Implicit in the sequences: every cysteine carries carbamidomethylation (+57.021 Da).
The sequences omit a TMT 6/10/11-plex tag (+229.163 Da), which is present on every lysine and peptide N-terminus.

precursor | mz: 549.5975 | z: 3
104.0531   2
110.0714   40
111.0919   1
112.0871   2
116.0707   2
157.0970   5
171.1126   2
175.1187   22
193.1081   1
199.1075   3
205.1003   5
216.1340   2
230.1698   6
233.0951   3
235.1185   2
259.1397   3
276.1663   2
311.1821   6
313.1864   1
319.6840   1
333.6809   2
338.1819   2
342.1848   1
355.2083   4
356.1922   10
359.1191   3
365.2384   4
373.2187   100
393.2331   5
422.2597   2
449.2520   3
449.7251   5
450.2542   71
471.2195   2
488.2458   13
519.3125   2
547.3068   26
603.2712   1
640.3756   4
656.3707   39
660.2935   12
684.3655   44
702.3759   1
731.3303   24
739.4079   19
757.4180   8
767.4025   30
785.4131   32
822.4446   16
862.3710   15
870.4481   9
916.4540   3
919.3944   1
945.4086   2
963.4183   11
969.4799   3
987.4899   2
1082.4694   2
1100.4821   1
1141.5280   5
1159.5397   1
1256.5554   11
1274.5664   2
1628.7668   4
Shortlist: {"YGPHTMAGDDPTR": "99%"}
Matched intensity: 88%
Bonds covered: 12 of 12
Organism: Staphylococcus aureus
Order not shown by the fragments: none
Labelled peaks:
104.0531   2 [imm M]
110.0714   40 [imm H]
111.0919   1 [n/a]
112.0871   2 [imm R-NH3]
116.0707   2 [n/a]
157.0970   5 [n/a]
171.1126   2 [int. PT-CO]
175.1187   22 [y1]
193.1081   1 [n/a]
199.1075   3 [int. PT]
205.1003   5 [int. TM-CO]
216.1340   2 [n/a]
230.1698   6 [tag ion]
233.0951   3 [int. TM]
235.1185   2 [int. PH]
259.1397   3 [y2-NH3]
276.1663   2 [y2]
311.1821   6 [n/a]
313.1864   1 [n/a]
319.6840   1 [n/a]
333.6809   2 [b4-H2O++]
338.1819   2 [n/a]
342.1848   1 [n/a]
355.2083   4 [y3-H2O]
356.1922   10 [y3-NH3]
359.1191   3 [int. AGDD]
365.2384   4 [a1]
373.2187   100 [y3]
393.2331   5 [b1]
422.2597   2 [a2]
449.2520   3 [n/a]
449.7251   5 [b6-H2O++]
450.2542   71 [b2]
471.2195   2 [y4-NH3]
488.2458   13 [y4]
519.3125   2 [a3]
547.3068   26 [b3]
603.2712   1 [y5]
640.3756   4 [n/a]
656.3707   39 [a4]
660.2935   12 [y6]
684.3655   44 [b4]
702.3759   1 [n/a]
731.3303   24 [y7]
739.4079   19 [n/a]
757.4180   8 [a5]
767.4025   30 [b5-H2O]
785.4131   32 [b5]
822.4446   16 [n/a]
862.3710   15 [y8]
870.4481   9 [n/a]
916.4540   3 [b6]
919.3944   1 [n/a]
945.4086   2 [y9-H2O]
963.4183   11 [y9]
969.4799   3 [b7-H2O]
987.4899   2 [b7]
1082.4694   2 [y10-H2O]
1100.4821   1 [y10]
1141.5280   5 [b9-H2O]
1159.5397   1 [b9]
1256.5554   11 [b10-H2O]
1274.5664   2 [b10]
1628.7668   4 [n/a]

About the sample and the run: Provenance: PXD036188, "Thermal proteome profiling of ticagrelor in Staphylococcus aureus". Taxon: Staphylococcus aureus. Sample details: tmt mix: ticagrelor doses and temperatures (2D thermal proteome profiling). The protein sample was treated with trypsin for digestion. The data come from Q Exactive.